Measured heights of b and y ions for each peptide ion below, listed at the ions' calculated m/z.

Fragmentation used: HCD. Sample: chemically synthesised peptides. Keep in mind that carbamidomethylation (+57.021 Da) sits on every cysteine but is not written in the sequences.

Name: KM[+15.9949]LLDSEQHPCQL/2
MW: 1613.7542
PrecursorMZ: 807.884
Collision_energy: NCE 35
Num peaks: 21
132.102 2 y1
260.160 19 y2
276.138 21 b2
389.222 10 b3
420.191 30 y3
502.306 6 b4
517.244 100 y4
549.766 6 b9²⁺
617.333 8 b5
654.303 16 y5
678.308 5 b11²⁺
742.337 3 b12²⁺
782.361 5 y6
833.407 5 b7
911.404 4 y7
961.466 10 b8
998.436 20 y8
1098.525 13 b9
1113.463 25 y9
1226.547 16 y10
1339.631 15 y11

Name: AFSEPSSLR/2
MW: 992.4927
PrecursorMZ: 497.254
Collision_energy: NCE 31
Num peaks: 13
175.119 4 y1
219.113 22 b2
280.164 17 y5²⁺
288.203 1 y2
306.145 7 b3
375.235 2 y3
435.187 1 b4
461.735 1 y8²⁺
462.267 5 y4
559.320 100 y5
688.362 13 y6
775.394 84 y7
922.463 2 y8

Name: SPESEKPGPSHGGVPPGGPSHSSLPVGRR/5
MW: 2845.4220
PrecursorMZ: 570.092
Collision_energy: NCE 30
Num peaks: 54
130.085 1 y3³⁺
175.119 3 y1
185.092 12 b2
292.685 3 y5²⁺
314.135 8 b3
336.861 6 y9³⁺
349.227 1 y6²⁺
365.872 1 y10³⁺
388.242 1 y3
392.743 2 y7²⁺
398.223 11 y11³⁺
401.167 2 b4
416.527 2 b13³⁺
417.230 8 y12³⁺
436.259 11 y8²⁺
449.549 4 b14³⁺
455.219 1 b9²⁺
468.588 9 y14³⁺
481.900 1 b15³⁺
498.735 1 b10²⁺
500.939 100 y15³⁺
504.789 13 y9²⁺
530.209 3 b5
548.305 14 y10²⁺
552.266 2 b18³⁺
567.265 10 b11²⁺
571.976 1 y18³⁺
584.363 2 y5
584.616 1 b19³⁺
595.775 2 b12²⁺
596.831 8 y11²⁺
617.663 2 y19³⁺
624.286 9 b13²⁺
625.342 3 y12²⁺
646.673 1 y20³⁺
653.852 17 y13²⁺
658.304 3 b6
659.313 2 b21³⁺
673.820 32 b14²⁺
688.324 1 b22³⁺
702.379 36 y14²⁺
722.347 1 b15²⁺
730.382 9 y23³⁺
750.905 20 y15²⁺
755.357 1 b7
773.081 1 y24³⁺
799.384 1 b17²⁺
812.378 1 b8
820.403 1 b26³⁺
827.895 5 b18²⁺
857.461 3 y18²⁺
919.937 1 b20²⁺
996.463 1 b10
1346.634 1 b14

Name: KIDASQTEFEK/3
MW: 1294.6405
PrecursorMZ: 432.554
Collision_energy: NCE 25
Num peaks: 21
147.113 25 y1
212.116 1 y3²⁺
242.186 3 b2
258.145 14 b5²⁺
276.155 14 y2
322.174 2 b6²⁺
327.161 12 y5²⁺
357.213 12 b3
372.698 3 b7²⁺
391.190 3 y6²⁺
423.224 63 y3
428.250 48 b4
515.282 24 b5
552.266 48 y4
575.275 3 b10²⁺
643.341 21 b6
653.314 100 y5
744.389 4 b7
781.373 7 y6
873.431 2 b8
1020.500 1 b9

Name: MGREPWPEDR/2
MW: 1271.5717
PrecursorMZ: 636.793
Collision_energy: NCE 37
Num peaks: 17
175.119 100 y1
189.069 4 b2
290.146 51 y2
345.170 26 b3
427.703 3 b7²⁺
474.213 24 b4
516.241 35 y4
542.762 4 y8²⁺
571.266 4 b5
571.273 4 y9²⁺
702.321 9 y5
757.345 36 b6
799.373 69 y6
854.398 3 b7
928.416 13 y7
983.440 21 b8
1098.467 27 b9

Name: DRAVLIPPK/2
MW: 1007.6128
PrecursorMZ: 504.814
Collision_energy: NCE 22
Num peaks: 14
147.113 2 y1
244.166 6 y2
272.135 1 b2
334.708 3 b6²⁺
341.218 80 y3
383.235 11 b7²⁺
431.761 1 b8²⁺
442.241 1 b4
447.300 33 y8²⁺
454.302 2 y4
555.325 5 b5
567.386 1 y5
668.409 100 b6
765.462 3 b7

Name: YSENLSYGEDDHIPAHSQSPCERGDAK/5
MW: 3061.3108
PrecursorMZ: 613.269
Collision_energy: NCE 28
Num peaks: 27
147.113 8 y1
218.150 57 y2
251.103 46 b2
380.145 3 b3
457.874 7 y12³⁺
466.716 3 y8²⁺
494.188 7 b4
513.904 15 y14³⁺
551.599 4 y15³⁺
574.262 4 y10²⁺
597.285 5 y16³⁺
607.272 14 b5
610.264 22 b16³⁺
617.778 19 y11²⁺
635.627 7 y17³⁺
673.969 13 y18³⁺
686.307 5 y12²⁺
716.984 6 y19³⁺
721.826 7 y13²⁺
735.991 96 y20³⁺
770.352 49 y14²⁺
790.345 69 y21³⁺
819.356 100 y22³⁺
826.894 5 y15²⁺
857.051 18 y23³⁺
895.065 15 y24³⁺
932.425 7 y8

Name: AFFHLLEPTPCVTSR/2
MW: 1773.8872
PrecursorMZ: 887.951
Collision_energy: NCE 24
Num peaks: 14
175.119 3 y1
363.199 4 y3
503.240 19 b4
616.324 48 b5
705.364 26 y12²⁺
719.350 5 y6
729.408 33 b6
757.379 3 b13²⁺
778.898 16 y13²⁺
858.451 64 b7
917.451 100 y8
1046.494 44 y9
1159.578 45 y10
1272.662 19 y11

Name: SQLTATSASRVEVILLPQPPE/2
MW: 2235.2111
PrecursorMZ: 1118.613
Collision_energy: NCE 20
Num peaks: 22
245.113 4 y2
342.166 100 y3
470.225 1 y4
567.277 75 y5
665.852 2 b13²⁺
680.361 27 y6
722.394 5 b14²⁺
778.936 9 b15²⁺
793.445 8 y7
835.478 8 b16²⁺
884.004 1 b17²⁺
906.529 6 y8
948.033 4 b18²⁺
996.560 4 b19²⁺
1003.517 2 b10
1102.585 2 b11
1231.628 2 b12
1330.696 8 b13
1443.780 14 b14
1556.864 19 b15
1669.948 59 b16
1895.060 26 b18

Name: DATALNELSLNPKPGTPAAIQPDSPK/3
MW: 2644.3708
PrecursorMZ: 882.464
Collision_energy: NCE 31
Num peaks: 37
147.113 6 y1
187.071 45 b2
244.166 38 y2
288.119 64 b3
331.198 40 y3
359.156 59 b4
446.225 2 y4
472.240 20 b5
512.277 22 y10²⁺
543.277 97 y5
562.801 1 y11²⁺
586.283 4 b6
639.838 21 y13²⁺
671.336 29 y6
703.886 12 y14²⁺
715.326 15 b7
752.412 34 y15²⁺
784.420 15 y7
809.433 22 y16²⁺
828.410 4 b8
855.457 15 y8
865.975 10 y17²⁺
909.491 36 y18²⁺
926.494 7 y9
966.033 30 y19²⁺
1023.547 40 y10
1030.555 20 y20²⁺
1087.576 54 y21²⁺
1124.595 4 y11
1144.118 28 y22²⁺
1179.637 16 y23²⁺
1181.616 7 y12
1230.161 5 y24²⁺
1278.669 100 y13
1406.764 3 y14
1503.817 24 y15
1617.859 5 y16

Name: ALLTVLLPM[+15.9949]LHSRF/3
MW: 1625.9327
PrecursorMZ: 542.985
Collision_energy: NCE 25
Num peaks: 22
166.086 3 y1
185.128 60 b2
298.213 22 b3
322.187 1 y2
399.260 13 b4
403.703 1 y6²⁺
409.219 5 y3
452.229 100 y7²⁺
498.329 6 b5
508.771 47 y8²⁺
546.278 5 y4
565.313 76 y9²⁺
611.413 2 b6
614.847 67 y10²⁺
659.362 2 y5
665.371 87 y11²⁺
721.913 44 y12²⁺
778.455 1 y13²⁺
806.398 1 y6
903.451 50 y7
1016.535 6 y8
1129.619 4 y9

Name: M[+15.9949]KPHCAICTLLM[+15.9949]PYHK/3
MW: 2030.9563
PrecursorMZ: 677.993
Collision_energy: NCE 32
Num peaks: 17
147.113 46 y1
276.138 18 b2
284.172 40 y2
371.162 45 b6²⁺
427.704 49 b7²⁺
507.720 11 b8²⁺
544.288 100 y4
558.243 48 b9²⁺
589.788 12 y9²⁺
614.785 35 b10²⁺
691.323 57 y5
804.407 73 y6
854.401 29 b7
917.491 37 y7
1018.539 52 y8
1115.479 16 b9
1178.570 56 y9